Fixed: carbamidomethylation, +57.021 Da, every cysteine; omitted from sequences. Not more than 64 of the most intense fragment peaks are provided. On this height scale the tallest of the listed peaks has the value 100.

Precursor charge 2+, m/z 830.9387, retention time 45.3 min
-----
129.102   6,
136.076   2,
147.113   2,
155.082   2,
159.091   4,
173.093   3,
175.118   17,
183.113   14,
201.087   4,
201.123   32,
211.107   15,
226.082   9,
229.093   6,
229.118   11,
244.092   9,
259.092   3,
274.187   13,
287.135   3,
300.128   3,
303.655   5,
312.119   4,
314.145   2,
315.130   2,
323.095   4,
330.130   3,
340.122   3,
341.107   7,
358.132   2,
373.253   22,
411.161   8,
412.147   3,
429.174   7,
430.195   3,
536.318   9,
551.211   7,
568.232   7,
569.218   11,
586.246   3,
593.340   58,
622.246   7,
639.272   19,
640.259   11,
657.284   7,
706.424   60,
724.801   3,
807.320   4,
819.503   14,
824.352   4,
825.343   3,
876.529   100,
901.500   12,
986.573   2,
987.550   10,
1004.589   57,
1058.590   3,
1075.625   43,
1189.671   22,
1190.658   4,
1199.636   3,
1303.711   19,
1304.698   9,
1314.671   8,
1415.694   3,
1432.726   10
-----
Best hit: EVENNAQGILGYVVR - secure
Chemical formula: C72H117N21O24; Mass error: +2.9 ppm; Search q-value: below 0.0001
Peak identities: 136.076 [imm(Y)], 175.118 [y(1)], 201.123 [a(2)], 211.107 [b(2)-H2O], 226.082 [int EN-H2O], 229.093 [int NN], 229.118 [b(2)], 244.092 [int EN], 274.187 [y(2)], 300.128 [int NNA], 314.145 [int NAQ], 373.253 [y(3)], 429.174 [int ENNA], 536.318 [y(4)], 568.232 [b(5)-H2O], 569.218 [b(5)-NH3], 586.246 [b(5)], 593.340 [y(5)], 639.272 [b(6)-H2O], 640.259 [b(6)-NH3], 657.284 [b(6)], 706.424 [y(6)], 819.503 [y(7)], 824.352 [b(8)-H2O], 825.343 [b(8)-NH3], 876.529 [y(8)], 1004.589 [y(9)], 1058.590 [y(10)-NH3], 1075.625 [y(10)], 1189.671 [y(11)], 1303.711 [y(12)]

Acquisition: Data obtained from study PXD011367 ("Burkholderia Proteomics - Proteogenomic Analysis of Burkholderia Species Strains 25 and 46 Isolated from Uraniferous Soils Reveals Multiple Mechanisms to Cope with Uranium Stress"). Sample origin: Burkholderia sp. H5.7(2011). Two Burkholderia strains isolated from uranium-contaminated soil were grown in microcosms with or without uranyl nitrate to study how they cope with uranium stress. Cell proteomes from treated and untreated cultures at day 1, the time of maximum uranium depletion, were compared by label-free shotgun proteomics alongside genome sequencing. Proteins were subjected to digestion with trypsin. For these measurements the instrument was Q Exactive.